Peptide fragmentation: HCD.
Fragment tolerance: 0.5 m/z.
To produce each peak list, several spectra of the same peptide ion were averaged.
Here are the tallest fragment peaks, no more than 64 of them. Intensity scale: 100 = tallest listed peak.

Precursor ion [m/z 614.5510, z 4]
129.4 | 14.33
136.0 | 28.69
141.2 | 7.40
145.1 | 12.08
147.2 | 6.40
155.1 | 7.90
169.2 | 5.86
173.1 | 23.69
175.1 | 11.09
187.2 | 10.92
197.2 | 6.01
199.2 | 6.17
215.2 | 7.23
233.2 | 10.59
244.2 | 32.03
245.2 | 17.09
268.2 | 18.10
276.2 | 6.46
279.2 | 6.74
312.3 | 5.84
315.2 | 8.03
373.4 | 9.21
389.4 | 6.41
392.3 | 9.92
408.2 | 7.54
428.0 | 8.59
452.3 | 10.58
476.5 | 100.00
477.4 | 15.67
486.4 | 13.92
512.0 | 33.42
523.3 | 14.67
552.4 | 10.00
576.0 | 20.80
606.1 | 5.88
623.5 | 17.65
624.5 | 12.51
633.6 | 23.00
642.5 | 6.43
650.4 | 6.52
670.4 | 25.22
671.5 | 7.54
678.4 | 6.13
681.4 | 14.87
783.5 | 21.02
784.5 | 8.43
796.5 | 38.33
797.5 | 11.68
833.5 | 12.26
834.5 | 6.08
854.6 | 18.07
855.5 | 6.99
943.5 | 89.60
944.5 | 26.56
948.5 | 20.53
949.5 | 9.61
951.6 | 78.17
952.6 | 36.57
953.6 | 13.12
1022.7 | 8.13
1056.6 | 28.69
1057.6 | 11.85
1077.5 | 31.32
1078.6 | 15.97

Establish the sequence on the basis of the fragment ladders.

With m/z 614.5510 and charge 4+, the precursor has a neutral mass of 2454.175 Da.

y series from the C-terminal end, starting value H2O + H+ (19.018):
y1 175.1: +156.1 = R
y3 373.4: +198.3 = tentatively P + T, or V + V, order unknown
y4 486.4: +113.0 = L/I
y5 623.5: +137.1 = H
y ion 783.5: +160.0 = tentatively C + G, order unknown
y ion 854.6: +71.1 = A
y ion 951.6: +97.0 = P
y ion 1022.7: +71.1 = A
Going from the last y ion to the whole peptide (MH+): 1432.5 = residues not identified by this step

b ions read from the N-terminal end; the starting point is a proton (1.007):
b ion 244.2: +243.2 = tentatively D + K/Q, or E + N, or G + W, or R + S, order unknown
b ion 452.3: +208.1 = tentatively A + H, order unknown
b ion 523.3: +71.0 = A
b ion 670.4: +147.1 = F
b ion 833.5: +163.1 = Y
b ion 948.5: +115.0 = D
b ion 1077.5: +129.0 = E

The complement of y 1022.7 lies 356.0 from b 1077.5: residues not identified by this step

What the steps support is (243.2 Da)(208.1 Da)AFYDE(356.0 Da)APA(160.0 Da)HL(198.3 Da)R; they leave the rest open. Each L may be isoleucine.

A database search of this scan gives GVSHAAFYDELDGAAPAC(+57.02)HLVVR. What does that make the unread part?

GVS accounts for the 243.2 gap (calc. 243.122).
HA accounts for the 208.1 gap (calc. 208.096).
LDGA accounts for the 356.0 gap (calc. 356.170).
C(+57.02) accounts for the 160.0 gap (calc. 160.031).
VV accounts for the 198.3 gap (calc. 198.137).
Its calculated mass is 2454.175 Da, and the precursor gives 2454.175.

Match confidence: firm, 99%
Peak identities: y1 at 175.1, y3 at 373.4, y3^2 at 187.2, y4 at 486.4, y5 at 623.5, y5^2 at 312.3, y6 at 783.5, y6^2 at 392.3, y7 at 854.6, y7^2 at 428.0, y8 at 951.6, y8^2 at 476.5, y9 at 1022.7, y9^2 at 512.0, y11^2 at 576.0, y12^2 at 633.6, b3 at 244.2, b5 at 452.3, b6 at 523.3, b7 at 670.4, b8 at 833.5, b9 at 948.5, b10 at 1077.5, a7 at 642.5, Imm-Y at 136.0, b7 isotope at 671.5, y6 isotope at 784.5, b8 isotope at 834.5, y7 isotope at 855.5, b9 isotope at 949.5, y8 isotope at 952.6, b10 isotope at 1078.6